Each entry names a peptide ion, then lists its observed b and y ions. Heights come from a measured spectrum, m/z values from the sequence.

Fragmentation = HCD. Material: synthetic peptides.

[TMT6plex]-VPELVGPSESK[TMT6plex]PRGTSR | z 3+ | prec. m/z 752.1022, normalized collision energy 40
moz=175.119; ab=42; label=y1
moz=262.151; ab=3; label=y2
moz=329.239; ab=96; label=b1
moz=337.191; ab=3; label=y6++
moz=363.199; ab=2; label=y3
moz=420.220; ab=12; label=y4
moz=515.820; ab=3; label=y7++
moz=555.334; ab=20; label=b3
moz=559.336; ab=19; label=y8++
moz=623.857; ab=2; label=y9++
moz=668.418; ab=15; label=b4
moz=673.374; ab=8; label=y6
moz=715.899; ab=9; label=y11++
moz=744.410; ab=22; label=y12++
moz=767.486; ab=10; label=b5
moz=791.466; ab=5; label=b11++
moz=793.944; ab=11; label=y13++
moz=824.508; ab=6; label=b6
moz=850.486; ab=23; label=y14++
moz=915.008; ab=5; label=y15++
moz=963.534; ab=100; label=y16++
moz=1040.594; ab=12; label=b16++
moz=1117.664; ab=3; label=y8
moz=1333.739; ab=3; label=y10
moz=1430.791; ab=4; label=y11
moz=1487.813; ab=3; label=y12

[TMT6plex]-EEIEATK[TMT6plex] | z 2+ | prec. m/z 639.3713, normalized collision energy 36
moz=359.213; ab=44; label=b1
moz=376.276; ab=64; label=y1
moz=477.323; ab=43; label=y2
moz=488.255; ab=100; label=b2
moz=548.361; ab=70; label=y3
moz=601.339; ab=42; label=b3
moz=677.403; ab=61; label=y4
moz=730.382; ab=74; label=b4
moz=790.487; ab=48; label=y5
moz=801.419; ab=41; label=b5
moz=902.467; ab=10; label=b6
moz=919.530; ab=53; label=y6

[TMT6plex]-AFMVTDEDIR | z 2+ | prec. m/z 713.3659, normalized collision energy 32
moz=175.119; ab=14; label=y1
moz=288.203; ab=100; label=y2
moz=301.207; ab=12; label=b1
moz=403.230; ab=3; label=y3
moz=448.276; ab=10; label=b2
moz=532.273; ab=12; label=y4
moz=579.316; ab=15; label=b3
moz=678.385; ab=13; label=b4
moz=748.347; ab=2; label=y6
moz=779.432; ab=4; label=b5
moz=847.416; ab=2; label=y7
moz=894.459; ab=15; label=b6
moz=978.456; ab=3; label=y8
moz=1023.502; ab=4; label=b7
moz=1125.525; ab=6; label=y9
moz=1138.529; ab=39; label=b8
moz=1251.613; ab=2; label=b9